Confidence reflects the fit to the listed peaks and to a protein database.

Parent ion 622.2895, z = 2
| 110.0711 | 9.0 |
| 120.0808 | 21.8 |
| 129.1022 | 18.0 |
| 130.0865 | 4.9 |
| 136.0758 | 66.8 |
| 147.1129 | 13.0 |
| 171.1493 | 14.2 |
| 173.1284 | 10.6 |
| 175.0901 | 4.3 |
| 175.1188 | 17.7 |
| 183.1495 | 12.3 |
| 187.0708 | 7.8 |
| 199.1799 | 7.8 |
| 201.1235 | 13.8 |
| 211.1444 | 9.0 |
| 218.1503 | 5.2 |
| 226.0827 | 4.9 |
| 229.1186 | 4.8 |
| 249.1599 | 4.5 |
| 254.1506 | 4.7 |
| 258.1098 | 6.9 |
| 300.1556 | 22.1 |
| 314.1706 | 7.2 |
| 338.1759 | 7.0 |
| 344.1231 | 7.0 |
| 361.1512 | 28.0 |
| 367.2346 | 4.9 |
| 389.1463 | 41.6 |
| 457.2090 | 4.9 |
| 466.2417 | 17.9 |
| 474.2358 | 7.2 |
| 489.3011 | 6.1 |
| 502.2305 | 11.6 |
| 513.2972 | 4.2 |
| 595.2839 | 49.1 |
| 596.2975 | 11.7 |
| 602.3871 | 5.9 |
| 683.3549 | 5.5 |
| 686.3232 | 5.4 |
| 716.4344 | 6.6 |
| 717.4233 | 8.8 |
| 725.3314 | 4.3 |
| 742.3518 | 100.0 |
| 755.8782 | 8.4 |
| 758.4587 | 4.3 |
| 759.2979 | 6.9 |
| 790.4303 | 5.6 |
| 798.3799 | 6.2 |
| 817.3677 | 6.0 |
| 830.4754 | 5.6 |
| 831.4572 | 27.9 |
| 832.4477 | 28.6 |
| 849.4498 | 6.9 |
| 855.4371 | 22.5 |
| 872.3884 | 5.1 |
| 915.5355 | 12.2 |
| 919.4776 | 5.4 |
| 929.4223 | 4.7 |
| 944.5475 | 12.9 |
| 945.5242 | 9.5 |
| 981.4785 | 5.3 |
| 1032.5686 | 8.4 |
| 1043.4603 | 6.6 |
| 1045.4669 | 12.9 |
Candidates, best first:
1) [-17.0265]-QNYLFEQYR | 0.99
Mods: cyclisation to pyroglutamate on the N-terminus | Calculated monoisotopic mass: 1242.5669 Da | Precursor error: -2.0 ppm | Backbone bonds with an ion: 6 of 8 | From protein: Cysteine--tRNA ligase, cytoplasmic (Cars1, Q9ER72) | Residues: 191-199 | Taxon: Mus musculus | Measured neutral mass: 1242.564 Da | Residues the ladder does not order: Q1-N2, Q7-Y8
Peaks accounted for: 742.3518 y5 | 136.0758 Imm-Y | 595.2839 y4 | 389.1463 b3 | 361.1512 a3 | 855.4371 y6 | 120.0808 Imm-F | 466.2417 y3 | 175.1188 y1 | 502.2305 b4 | 474.2358 a4 | 258.1098 internal EQ | 226.0827 b2 | 725.3314 y5-NH3

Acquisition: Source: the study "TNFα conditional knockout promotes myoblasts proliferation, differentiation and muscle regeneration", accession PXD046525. The sample material stems from Mus musculus. Nuclear/cytoplasmic protein kit extraction, sonication, acetone precipitation, trypsin digestion, DTT/IAA; nanoLC (EASY-nLC 1200, 25 cm C18, 90 min gradient) on Orbitrap Exploris 480 with FAIMS (-45/-65 V), DDA top-25 HCD. The digesting enzyme was trypsin. Recorded with HCD fragmentation (instrument: Orbitrap Exploris 480).